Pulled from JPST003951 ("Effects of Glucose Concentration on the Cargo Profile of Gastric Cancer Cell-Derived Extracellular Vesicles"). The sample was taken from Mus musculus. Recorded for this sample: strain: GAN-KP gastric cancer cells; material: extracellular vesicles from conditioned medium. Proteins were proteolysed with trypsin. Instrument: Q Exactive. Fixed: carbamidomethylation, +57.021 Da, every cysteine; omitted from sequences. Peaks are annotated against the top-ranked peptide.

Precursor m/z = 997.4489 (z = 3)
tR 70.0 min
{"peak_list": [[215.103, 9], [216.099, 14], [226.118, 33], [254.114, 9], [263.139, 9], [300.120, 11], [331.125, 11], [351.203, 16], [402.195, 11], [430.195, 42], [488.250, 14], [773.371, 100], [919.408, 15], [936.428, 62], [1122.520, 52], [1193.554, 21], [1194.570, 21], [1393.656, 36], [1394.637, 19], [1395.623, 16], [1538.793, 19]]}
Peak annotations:
- 773.371: y5
- 936.428: y6
- 1122.520: y7
- 430.195: b5
- 226.118: int(PQ)
- 1193.554: y8
- 919.408: y6-17
- 488.250: int(PQYV)
- 216.099: int(SGA)
- 300.120: int(PDS)
- 263.139: int(YV)
- 215.103: b2
Interpretation: DVSGAMPDSYSPQYVEAAWYPWWER
Probability: 0.90
PTMs: none
Elemental formula: C139H184N32O41S
Calculated mass: 2989.3017 Da
Precursor mass error: +7.7 ppm
Intensity explained: 71%
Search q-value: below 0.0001
Protein match: Valine--tRNA ligase (Vars1, Q9Z1Q9)
Residues: 290-314
Taxon: Mus musculus
Neutral mass: 2989.325 Da